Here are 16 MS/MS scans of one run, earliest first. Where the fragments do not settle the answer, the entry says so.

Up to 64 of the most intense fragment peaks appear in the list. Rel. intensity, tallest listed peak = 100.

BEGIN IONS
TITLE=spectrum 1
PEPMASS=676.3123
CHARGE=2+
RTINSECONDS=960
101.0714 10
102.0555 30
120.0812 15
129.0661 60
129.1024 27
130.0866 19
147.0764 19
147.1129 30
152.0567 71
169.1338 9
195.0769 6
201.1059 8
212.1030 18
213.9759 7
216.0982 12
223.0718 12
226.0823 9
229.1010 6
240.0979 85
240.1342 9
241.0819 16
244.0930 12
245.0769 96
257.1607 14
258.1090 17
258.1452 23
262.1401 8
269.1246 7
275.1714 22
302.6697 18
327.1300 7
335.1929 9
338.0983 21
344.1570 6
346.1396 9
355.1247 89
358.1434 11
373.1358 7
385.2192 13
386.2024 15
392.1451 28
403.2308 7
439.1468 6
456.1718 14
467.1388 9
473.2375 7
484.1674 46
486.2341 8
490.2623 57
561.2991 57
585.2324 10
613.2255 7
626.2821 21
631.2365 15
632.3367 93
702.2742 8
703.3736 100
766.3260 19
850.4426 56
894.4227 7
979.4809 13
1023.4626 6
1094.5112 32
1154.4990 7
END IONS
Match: VPMEKPEDYDK picked at isotope +1
Estimated confidence: 0.90
Peaks accounted for: y1 (147.1129), Imm-E (102.0555), y1-H2O (129.1024), y10^2 (626.2821), y1-NH3 (130.0866), y6 (766.3260), a2 (169.1338), y2 (262.1401), y9 (1154.4990), y7 (894.4227), y8 (1023.4626)

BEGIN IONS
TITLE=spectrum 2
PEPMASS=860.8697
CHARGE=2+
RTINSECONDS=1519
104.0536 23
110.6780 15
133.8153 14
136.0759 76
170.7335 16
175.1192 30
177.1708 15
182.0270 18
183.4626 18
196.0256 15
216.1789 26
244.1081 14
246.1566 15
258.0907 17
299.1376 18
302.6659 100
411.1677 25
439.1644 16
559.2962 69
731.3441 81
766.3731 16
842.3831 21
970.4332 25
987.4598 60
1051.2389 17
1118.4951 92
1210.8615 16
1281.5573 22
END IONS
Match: MGSYYMQQGDNAQAR picked at isotope +1
Estimated confidence: 0.99
Peaks accounted for: y10 (1118.4951), y7 (731.3441), Imm-Y (136.0759), y5 (559.2962), y9 (987.4598), y1 (175.1192), y9-NH3 (970.4332), a4 (411.1677), Imm-M (104.0536), y11 (1281.5573), y8-NH3 (842.3831), b3-H2O (258.0907), b4 (439.1644), y2 (246.1566)

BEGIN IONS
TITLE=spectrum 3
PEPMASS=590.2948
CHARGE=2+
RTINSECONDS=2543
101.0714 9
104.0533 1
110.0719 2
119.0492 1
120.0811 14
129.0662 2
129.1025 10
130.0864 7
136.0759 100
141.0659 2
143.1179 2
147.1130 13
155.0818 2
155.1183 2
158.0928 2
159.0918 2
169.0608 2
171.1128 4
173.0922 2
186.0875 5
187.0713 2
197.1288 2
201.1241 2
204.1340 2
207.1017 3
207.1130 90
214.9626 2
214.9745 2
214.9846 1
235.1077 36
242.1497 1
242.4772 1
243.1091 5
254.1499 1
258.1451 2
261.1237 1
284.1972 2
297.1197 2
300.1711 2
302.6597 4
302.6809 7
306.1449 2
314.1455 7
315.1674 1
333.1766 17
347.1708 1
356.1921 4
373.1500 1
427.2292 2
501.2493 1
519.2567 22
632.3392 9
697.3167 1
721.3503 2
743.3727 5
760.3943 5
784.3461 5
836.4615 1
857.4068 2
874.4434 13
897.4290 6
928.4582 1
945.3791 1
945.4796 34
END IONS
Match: none found

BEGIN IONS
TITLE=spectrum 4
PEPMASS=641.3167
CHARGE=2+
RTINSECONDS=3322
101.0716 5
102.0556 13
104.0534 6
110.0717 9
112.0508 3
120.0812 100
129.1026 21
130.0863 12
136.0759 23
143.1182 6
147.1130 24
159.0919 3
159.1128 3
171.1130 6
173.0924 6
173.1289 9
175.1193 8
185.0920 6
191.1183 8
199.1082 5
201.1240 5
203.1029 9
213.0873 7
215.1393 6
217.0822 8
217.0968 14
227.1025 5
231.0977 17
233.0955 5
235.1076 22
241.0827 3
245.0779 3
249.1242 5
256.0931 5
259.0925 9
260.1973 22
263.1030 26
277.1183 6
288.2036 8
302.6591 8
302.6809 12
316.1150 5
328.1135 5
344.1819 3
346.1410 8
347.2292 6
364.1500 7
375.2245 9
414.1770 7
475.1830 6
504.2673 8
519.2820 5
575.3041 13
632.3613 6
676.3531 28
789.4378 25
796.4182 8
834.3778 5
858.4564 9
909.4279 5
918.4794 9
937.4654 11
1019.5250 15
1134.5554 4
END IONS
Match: unassigned

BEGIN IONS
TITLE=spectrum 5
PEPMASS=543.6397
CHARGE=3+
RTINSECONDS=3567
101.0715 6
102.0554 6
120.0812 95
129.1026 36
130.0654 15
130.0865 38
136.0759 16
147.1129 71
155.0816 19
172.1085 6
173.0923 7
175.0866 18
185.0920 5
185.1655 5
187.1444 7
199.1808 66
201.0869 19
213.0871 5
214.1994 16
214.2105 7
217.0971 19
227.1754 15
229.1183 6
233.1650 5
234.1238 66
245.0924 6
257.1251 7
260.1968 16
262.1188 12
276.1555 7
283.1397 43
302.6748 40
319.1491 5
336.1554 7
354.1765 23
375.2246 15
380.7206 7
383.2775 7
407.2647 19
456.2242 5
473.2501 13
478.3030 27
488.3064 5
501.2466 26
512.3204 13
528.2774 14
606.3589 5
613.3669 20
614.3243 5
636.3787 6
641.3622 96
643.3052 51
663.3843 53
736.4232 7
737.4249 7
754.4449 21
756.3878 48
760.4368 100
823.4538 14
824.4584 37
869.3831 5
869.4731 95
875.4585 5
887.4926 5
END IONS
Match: VIR[+14.0157]EEIDPGQAFIK
Estimated confidence: 0.60
Other candidates: VIRE[+14.0157]EIDPGQAFIK - 0.20; anything else - 0.20
Positional isomers that this scan does not fully resolve.
Peaks accounted for, taking the likeliest candidate: y7 (760.4368), b5 (641.3622), b7 (869.4731), Imm-F (120.0812), y1 (147.1129), y6 (663.3843), internal PGQ (283.1397), y1-NH3 (130.0865), y1-H2O (129.1026), y4 (478.3030), internal PGQAF (501.2466), internal PGQA (354.1765), b6 (754.4449), a5 (613.3669), internal PG (155.0816), y3 (407.2647), y2 (260.1968), b4 (512.3204), b6-NH3 (737.4249), internal GQA (257.1251), y7^2 (380.7206), b3 (383.2775), Imm-E (102.0554), internal ID (229.1183), Imm-Q (101.0715), internal DP-CO (185.0920), y5 (606.3589), y8 (875.4585), a2 (185.1655), internal DP (213.0871)

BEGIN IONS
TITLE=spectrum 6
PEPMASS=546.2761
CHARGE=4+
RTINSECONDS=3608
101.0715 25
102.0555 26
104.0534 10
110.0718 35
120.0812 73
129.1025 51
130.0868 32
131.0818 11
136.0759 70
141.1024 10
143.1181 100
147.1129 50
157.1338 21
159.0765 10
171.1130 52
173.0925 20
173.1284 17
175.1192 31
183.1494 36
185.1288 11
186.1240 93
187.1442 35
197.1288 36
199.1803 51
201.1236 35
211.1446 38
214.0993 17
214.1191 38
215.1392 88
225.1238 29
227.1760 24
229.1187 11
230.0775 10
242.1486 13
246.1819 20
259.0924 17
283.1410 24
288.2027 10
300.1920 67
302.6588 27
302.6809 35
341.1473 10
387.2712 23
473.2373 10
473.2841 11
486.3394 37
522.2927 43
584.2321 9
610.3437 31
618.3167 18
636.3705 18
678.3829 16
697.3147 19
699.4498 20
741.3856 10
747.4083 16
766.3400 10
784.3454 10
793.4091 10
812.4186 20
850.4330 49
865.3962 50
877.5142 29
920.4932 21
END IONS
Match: STEHEISVISASQAMHAINR picked at isotope +1
Estimated confidence: 0.90
Peaks accounted for: b8-H2O (865.3962), Imm-H (110.0718), y1 (175.1192), y5 (610.3437), Imm-E (102.0555), Imm-Q (101.0715), y7 (812.4186), b6 (697.3147), y4 (473.2841), y6 (741.3856), b7-H2O (766.3400), b7 (784.3454), Imm-M (104.0534), b5 (584.2321)

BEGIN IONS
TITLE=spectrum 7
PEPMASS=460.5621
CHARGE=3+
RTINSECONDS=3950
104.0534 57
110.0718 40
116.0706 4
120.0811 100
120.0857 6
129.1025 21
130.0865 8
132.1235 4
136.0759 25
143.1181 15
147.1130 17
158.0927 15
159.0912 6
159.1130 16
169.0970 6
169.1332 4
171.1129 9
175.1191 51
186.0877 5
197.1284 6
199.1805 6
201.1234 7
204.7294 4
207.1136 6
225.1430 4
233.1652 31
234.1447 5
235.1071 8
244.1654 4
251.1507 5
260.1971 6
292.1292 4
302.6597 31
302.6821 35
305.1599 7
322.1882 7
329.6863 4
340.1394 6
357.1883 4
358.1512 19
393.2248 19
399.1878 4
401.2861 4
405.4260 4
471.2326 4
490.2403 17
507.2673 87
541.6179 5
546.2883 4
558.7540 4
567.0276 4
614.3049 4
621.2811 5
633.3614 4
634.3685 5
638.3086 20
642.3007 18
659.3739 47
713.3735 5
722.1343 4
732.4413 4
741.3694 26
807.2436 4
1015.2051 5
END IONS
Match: GYHLGNVMNAFR picked at isotope +1
Estimated confidence: 0.99
Peaks accounted for: Imm-F (120.0811), y4 (507.2673), Imm-M (104.0534), y1 (175.1191), Imm-H (110.0718), b7 (741.3694), Imm-Y (136.0759), y5 (638.3086), b3 (358.1512), y3 (393.2248), b6 (642.3007), y4-NH3 (490.2403), y1-NH3 (158.0927), internal LG-CO (143.1181), internal LG (171.1129), y2-NH3 (305.1599), y2 (322.1882), b3-H2O (340.1394), a7 (713.3735), internal NA (186.0877), y5-NH3 (621.2811), internal HL (251.1507), b4 (471.2326), a6 (614.3049)

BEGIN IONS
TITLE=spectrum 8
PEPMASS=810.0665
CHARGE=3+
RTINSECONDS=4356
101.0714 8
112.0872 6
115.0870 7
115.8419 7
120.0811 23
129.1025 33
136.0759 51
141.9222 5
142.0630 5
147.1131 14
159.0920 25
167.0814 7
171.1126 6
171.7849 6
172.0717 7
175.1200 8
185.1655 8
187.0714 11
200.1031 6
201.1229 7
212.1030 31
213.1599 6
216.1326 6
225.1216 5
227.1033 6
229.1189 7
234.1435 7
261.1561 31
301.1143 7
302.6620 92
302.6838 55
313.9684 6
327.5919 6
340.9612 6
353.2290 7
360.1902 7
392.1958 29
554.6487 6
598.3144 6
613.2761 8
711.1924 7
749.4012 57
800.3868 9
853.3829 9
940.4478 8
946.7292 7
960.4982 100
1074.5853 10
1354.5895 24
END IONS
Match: RPVNMGGNNGGNGEIPNPFIMGGK picked at isotope +1
Estimated confidence: 0.90
Peaks accounted for: y9 (960.4982), y7 (749.4012), y1-H2O (129.1025), y3 (261.1561), y4 (392.1958), b14 (1354.5895), Imm-F (120.0811), y1 (147.1131), b13^2 (613.2761), b9 (940.4478), b4^2 (234.1435), b3 (353.2290), internal NGE (301.1143), Imm-R-NH3 (112.0872), b5 (598.3144)

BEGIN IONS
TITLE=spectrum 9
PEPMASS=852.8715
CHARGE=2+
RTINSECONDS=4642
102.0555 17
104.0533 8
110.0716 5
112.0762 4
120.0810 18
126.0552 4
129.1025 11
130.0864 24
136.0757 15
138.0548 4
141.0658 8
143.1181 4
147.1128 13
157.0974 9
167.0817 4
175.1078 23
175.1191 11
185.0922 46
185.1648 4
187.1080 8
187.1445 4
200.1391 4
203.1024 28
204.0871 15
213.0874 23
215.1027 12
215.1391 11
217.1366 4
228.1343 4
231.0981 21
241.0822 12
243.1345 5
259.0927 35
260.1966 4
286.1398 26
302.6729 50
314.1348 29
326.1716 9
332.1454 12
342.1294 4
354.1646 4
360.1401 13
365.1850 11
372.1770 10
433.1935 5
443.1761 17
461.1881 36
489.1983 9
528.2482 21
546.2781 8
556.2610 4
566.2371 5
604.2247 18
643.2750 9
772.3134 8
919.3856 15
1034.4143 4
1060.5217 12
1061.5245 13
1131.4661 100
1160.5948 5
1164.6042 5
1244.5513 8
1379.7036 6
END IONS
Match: NTDQLPDFEDYSMK picked at isotope +2
Estimated confidence: 0.80
Other candidates: N[+0.9840]TDQLPDFEDYSMK picked at isotope +1 - 0.15
Either deamidation, or the instrument picked a heavier isotope.
Peaks accounted for, taking the likeliest candidate: y9 (1131.4661), y1-NH3 (130.0864), y4 (528.2482), Imm-F (120.0810), internal PDFED (604.2247), Imm-E (102.0555), y7 (919.3856), Imm-Y (136.0757), y1 (147.1128), y1-H2O (129.1025), y3 (365.1850), y5 (643.2750), internal PDFE (489.1983), internal LPD (326.1716), Imm-M (104.0533), y6 (772.3134), y10 (1244.5513), y9^2 (566.2371), y8 (1034.4143)

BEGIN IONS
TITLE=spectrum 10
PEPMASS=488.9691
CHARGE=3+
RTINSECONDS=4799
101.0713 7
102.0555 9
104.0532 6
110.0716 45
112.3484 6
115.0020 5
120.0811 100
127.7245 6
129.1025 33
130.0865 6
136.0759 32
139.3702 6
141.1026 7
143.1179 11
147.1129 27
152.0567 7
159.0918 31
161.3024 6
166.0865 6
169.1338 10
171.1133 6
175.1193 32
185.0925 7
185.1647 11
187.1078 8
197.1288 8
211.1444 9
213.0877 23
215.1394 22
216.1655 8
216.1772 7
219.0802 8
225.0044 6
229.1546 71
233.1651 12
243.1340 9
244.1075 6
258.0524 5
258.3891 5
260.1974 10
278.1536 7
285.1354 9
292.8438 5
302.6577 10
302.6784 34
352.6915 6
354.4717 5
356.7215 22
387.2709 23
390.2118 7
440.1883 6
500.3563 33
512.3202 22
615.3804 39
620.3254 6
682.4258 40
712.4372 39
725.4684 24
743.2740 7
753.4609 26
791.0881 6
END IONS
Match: RLLD[+14.0157]LGAPDIIVR
Estimated confidence: 0.60
Other candidates: R[+14.0157]LLDLGAPDIIVR - 0.25; anything else - 0.15
Positional isomers that this scan does not fully resolve.
Peaks accounted for, taking the likeliest candidate: b6 (682.4258), y6 (712.4372), y5 (615.3804), y4 (500.3563), y1 (175.1193), b7 (753.4609), a7 (725.4684), y3 (387.2709), b4 (512.3202), y6^2 (356.7215)

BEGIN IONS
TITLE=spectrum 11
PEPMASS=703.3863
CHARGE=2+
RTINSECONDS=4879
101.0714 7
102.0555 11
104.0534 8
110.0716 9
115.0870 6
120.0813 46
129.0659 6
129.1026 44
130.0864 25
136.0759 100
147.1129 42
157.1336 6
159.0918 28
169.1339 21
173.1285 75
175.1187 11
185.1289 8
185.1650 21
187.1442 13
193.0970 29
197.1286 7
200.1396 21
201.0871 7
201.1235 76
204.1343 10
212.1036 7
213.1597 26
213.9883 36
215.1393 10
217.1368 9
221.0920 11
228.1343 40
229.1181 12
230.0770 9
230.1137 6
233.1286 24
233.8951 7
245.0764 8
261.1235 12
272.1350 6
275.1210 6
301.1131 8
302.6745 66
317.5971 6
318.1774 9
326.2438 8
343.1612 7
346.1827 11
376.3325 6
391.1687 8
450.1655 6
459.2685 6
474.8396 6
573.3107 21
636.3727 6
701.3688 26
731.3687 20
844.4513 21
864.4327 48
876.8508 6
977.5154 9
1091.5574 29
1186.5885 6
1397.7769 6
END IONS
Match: SIINLYQNLGGGR picked at isotope +1
Estimated confidence: 0.99
Peaks accounted for: Imm-Y (136.0759), b2 (201.1235), a2 (173.1285), y8 (864.4327), internal LGG (228.1343), y10 (1091.5574), y7 (701.3688), y6 (573.3107), y4 (346.1827), y1 (175.1187), y9 (977.5154), Imm-Q (101.0714), y3-NH3 (272.1350), y5 (459.2685)

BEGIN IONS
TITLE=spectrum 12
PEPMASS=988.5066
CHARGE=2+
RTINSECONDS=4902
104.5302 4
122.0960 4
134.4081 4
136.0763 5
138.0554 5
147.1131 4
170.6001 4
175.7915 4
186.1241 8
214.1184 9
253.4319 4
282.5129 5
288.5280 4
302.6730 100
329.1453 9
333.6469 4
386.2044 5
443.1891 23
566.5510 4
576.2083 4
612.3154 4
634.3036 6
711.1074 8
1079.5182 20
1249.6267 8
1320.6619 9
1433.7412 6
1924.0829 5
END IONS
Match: NVNDVIAGISGSTLTEEQK picked at isotope +1
Estimated confidence: 0.90
Peaks accounted for: b4 (443.1891), y10 (1079.5182), internal VND (329.1453), y13 (1320.6619), b2 (214.1184), a2 (186.1241), y12 (1249.6267), y14 (1433.7412), y5 (634.3036), y3-H2O (386.2044), y1 (147.1131)

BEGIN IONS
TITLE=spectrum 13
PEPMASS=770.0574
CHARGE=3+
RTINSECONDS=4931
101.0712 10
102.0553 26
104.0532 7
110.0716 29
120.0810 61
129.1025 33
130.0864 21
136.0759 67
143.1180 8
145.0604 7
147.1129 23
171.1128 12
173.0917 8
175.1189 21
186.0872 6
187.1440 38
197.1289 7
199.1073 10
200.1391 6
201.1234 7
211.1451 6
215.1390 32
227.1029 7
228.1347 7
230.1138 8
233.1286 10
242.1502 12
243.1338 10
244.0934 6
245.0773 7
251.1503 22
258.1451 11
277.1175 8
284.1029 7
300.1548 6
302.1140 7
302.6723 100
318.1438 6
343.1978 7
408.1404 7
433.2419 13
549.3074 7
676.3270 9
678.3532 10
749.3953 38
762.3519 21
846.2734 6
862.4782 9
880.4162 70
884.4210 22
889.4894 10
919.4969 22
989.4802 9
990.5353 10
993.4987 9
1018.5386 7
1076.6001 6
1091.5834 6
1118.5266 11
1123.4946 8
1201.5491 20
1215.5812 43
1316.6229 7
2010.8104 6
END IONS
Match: HLGQLEALGATPENLDELEEK picked at isotope +2
Estimated confidence: 0.99
Peaks accounted for: y10 (1215.5812), b7 (749.3953), y1-H2O (129.1025), Imm-H (110.0716), Imm-E (102.0553), y1 (147.1129), b9 (919.4969), b2 (251.1503), y1-NH3 (130.0864), y6 (762.3519), internal ALG (242.1502), y9 (1118.5266), y2-H2O (258.1451), b10 (990.5353), b6 (678.3532), Imm-Q (101.0712), b8 (862.4782), y8 (989.4802), internal GAT (230.1138), y11 (1316.6229), internal LGAT (343.1978), b11 (1091.5834)

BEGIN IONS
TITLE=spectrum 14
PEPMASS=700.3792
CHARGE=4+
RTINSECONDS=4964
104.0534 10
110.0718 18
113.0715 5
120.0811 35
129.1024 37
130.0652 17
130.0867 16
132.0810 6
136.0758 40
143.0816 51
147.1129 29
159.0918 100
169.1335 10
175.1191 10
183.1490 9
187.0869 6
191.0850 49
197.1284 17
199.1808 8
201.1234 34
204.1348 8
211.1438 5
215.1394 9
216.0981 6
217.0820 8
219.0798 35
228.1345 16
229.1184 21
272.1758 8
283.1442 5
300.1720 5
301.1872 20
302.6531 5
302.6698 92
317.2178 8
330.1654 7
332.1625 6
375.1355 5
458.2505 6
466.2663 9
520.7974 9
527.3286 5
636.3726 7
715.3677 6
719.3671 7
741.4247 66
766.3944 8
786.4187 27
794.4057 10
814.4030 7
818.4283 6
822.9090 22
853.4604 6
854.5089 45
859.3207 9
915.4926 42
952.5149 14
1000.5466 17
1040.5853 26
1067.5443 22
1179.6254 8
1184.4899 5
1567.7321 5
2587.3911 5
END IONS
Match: RLVTGVDIWLNTPTRPLEASGTSGEK picked at isotope +1
Estimated confidence: 0.90
Peaks accounted for: Imm-W (159.0918), b7 (741.4247), b8 (854.5089), y1-H2O (129.1024), y1 (147.1129), b9 (1040.5853), y16^2 (822.9090), y1-NH3 (130.0867), b9^2 (520.7974), y16-NH3^2 (814.4030), internal ASG (216.0981), y14^2 (715.3677), b5 (527.3286)

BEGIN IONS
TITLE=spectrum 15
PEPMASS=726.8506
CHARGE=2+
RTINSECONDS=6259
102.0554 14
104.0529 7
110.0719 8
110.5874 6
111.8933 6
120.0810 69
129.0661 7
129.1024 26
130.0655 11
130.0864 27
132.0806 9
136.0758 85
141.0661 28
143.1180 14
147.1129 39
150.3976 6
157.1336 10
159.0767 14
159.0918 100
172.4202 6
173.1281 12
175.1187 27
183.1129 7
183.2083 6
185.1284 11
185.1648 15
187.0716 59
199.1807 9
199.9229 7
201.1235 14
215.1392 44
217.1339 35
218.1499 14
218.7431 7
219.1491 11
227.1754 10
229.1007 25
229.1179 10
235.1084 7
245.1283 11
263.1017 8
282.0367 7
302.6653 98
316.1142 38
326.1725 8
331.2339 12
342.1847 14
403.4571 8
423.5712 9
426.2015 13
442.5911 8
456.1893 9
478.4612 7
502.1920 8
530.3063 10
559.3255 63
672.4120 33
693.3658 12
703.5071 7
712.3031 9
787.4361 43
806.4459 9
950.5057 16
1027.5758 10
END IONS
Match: ADEWYDIPMLAK picked at isotope +1
Estimated confidence: 0.99
Peaks accounted for: Imm-W (159.0918), Imm-Y (136.0758), y5 (559.3255), b2 (187.0716), y7 (787.4361), y1 (147.1129), b3 (316.1142), y6 (672.4120), y1-NH3 (130.0864), y1-H2O (129.1024), internal PM (229.1007), y8 (950.5057), y2-NH3 (201.1235), a2 (159.0767), internal IPM (342.1847), y2 (218.1499), Imm-E (102.0554), y3 (331.2339), internal LA (185.1284), internal DI (229.1179), internal LA-CO (157.1336), internal DIP (326.1725), b4 (502.1920), Imm-M (104.0529)

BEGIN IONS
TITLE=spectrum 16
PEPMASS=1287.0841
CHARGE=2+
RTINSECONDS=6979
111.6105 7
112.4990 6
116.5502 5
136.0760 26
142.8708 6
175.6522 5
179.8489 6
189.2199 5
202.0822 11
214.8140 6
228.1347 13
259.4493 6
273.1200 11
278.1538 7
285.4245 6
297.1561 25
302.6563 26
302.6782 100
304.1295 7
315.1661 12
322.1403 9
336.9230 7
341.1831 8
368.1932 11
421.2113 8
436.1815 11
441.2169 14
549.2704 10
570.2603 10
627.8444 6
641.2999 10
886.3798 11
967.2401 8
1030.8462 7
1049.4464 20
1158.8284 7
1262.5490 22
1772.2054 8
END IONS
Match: LNSAYVSSEEMVNVYNMAEYMK picked at isotope +1
Estimated confidence: 0.90
Peaks accounted for: Imm-Y (136.0760), b3-H2O (297.1561), y10 (1262.5490), y8 (1049.4464), y3 (441.2169), b2 (228.1347), b3 (315.1661), internal NSAY (436.1815), y7 (886.3798), b4-H2O (368.1932), internal NSA (273.1200), y4 (570.2603), b5 (549.2704), y5 (641.2999), internal SAY (322.1403), internal SAYV (421.2113), y2 (278.1538), internal SAY-H2O (304.1295)

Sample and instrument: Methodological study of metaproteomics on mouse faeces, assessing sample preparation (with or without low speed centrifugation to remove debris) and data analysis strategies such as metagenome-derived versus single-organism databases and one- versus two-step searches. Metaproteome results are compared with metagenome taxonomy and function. Conditions of this sample: organism: mouse gut metagenome; material: faeces. Digestion was done with trypsin. Spectra from Q Exactive HF, fragmentation method HCD.